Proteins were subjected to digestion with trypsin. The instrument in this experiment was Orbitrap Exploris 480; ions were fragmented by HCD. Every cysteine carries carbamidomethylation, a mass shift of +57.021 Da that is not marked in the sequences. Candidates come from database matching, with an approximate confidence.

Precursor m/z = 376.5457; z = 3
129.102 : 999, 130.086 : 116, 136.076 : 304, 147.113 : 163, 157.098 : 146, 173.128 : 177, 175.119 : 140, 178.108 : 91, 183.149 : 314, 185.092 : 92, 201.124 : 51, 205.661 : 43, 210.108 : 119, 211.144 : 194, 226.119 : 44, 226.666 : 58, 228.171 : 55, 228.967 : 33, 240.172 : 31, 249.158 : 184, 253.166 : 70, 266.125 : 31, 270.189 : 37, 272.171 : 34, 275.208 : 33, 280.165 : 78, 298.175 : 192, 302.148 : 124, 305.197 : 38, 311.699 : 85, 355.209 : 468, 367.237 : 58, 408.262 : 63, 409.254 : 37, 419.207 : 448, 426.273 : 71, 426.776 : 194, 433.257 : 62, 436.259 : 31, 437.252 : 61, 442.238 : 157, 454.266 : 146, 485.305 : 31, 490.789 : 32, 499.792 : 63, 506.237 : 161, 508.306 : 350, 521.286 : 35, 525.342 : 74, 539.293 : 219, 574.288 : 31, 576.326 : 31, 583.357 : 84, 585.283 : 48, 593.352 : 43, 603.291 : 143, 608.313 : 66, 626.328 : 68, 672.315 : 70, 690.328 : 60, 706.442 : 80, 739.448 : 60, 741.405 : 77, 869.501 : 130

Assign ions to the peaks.
175.119 = y1 +R, 419.207 = y3 +PM[Oxidation], 210.108 = y3 2+, 506.237 = y4 +S, 603.291 = y5 +P, 302.148 = y5 2+, 690.328 = y6 +S, 228.171 = b2 +VK, 525.342 = b5 +PLS, 311.699 = b6 2+ +P, 355.209 = b7 2+ +S, 178.108 = y3-CH4SO 2+, 442.238 = y4-CH4SO, 539.293 = y5-CH4SO, 585.283 = y5-H2O, 626.328 = y6-CH4SO, 672.315 = y6-H2O, 211.144 = b2-NH3, 508.306 = b5-NH3, 280.165 = int. PLS-H2O, 298.175 = int. PLS, 426.273 = int. KPLS

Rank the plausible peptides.
VKPLSPSPM[Oxidation]R [very high]

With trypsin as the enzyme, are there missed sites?
Zero missed sites.